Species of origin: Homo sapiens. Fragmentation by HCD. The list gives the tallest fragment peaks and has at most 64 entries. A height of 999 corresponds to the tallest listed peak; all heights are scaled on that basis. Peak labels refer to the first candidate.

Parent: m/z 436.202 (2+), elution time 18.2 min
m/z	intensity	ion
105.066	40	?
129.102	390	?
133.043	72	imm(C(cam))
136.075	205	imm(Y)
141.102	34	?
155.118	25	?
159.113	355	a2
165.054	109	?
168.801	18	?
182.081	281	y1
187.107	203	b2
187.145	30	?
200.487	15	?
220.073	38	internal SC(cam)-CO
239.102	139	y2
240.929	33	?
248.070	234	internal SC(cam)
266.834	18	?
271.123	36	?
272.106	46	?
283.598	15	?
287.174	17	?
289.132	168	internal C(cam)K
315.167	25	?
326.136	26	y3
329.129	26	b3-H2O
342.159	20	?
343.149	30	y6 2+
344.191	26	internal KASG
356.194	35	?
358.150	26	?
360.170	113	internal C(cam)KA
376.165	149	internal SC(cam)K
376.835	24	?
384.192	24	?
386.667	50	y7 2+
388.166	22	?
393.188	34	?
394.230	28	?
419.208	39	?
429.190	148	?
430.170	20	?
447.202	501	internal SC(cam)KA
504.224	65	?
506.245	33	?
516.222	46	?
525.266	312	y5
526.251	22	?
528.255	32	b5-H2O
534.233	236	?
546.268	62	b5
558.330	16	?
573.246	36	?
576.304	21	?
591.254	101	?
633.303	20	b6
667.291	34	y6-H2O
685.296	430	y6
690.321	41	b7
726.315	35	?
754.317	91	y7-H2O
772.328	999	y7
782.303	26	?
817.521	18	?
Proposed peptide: VSC(cam)KASGY
Assignment confidence: near certain, 99%
Mods: carbamidomethylation on C3
Backbone bonds with an ion: 6 of 7